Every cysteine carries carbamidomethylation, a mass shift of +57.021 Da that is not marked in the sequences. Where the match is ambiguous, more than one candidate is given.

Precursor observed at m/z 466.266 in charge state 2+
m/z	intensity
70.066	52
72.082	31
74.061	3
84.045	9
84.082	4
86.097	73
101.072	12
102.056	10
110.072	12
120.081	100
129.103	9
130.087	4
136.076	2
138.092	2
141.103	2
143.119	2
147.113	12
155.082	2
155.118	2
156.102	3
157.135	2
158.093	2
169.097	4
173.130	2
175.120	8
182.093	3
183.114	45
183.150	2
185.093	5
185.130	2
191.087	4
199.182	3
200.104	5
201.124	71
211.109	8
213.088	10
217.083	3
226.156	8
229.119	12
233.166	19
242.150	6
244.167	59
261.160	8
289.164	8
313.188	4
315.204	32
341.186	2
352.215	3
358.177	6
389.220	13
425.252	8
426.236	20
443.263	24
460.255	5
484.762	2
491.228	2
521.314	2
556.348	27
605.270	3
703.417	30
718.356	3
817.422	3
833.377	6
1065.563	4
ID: EVFLQAPK, 0.99
Mods: none
Formula: C44H70N10O12
Monoisotopic mass: 930.5175 Da
Share of listed intensity explained: 82%
Bonds covered: 6 of 7
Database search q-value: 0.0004
Protein match: Phosphate transport system permease protein (pstC, A0ABY3Z1I2)
Organism: Streptomyces rimosus
Fragment matches:
ion	m/z
imm. F	120.081
imm. L/I	86.097
a2	201.124
y2	244.167
imm. P	70.066
y3	315.204
imm. V	72.082
y6	703.417
y5	556.348
y4	443.263
y4-NH3	426.236
internal FL-CO	233.166
internal FLQ	389.220
imm. Q	101.072
y1	147.113
b2	229.119
a1	102.056
imm. E-H2O	84.045
y1-H2O	129.103
internal FL	261.160
y2-H2O	226.156
y4-H2O	425.252
b2-H2O	211.109
b3-H2O	358.177
internal LQ	242.150
internal QA	200.104
internal FLQA	460.255
imm. K-NH3	84.082
y1-NH3	130.087
internal AP	169.097
internal LQA	313.188
y6^2	352.215
internal AP-CO	141.103

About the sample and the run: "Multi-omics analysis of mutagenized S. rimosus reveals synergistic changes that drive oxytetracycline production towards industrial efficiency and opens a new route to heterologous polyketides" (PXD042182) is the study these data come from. Sample: Streptomyces rimosus subsp. rimosus. The enzyme used for digestion was trypsin. Which instrument? Q Exactive HF. Charge deconvolution was applied to those fragments whose charge was readable.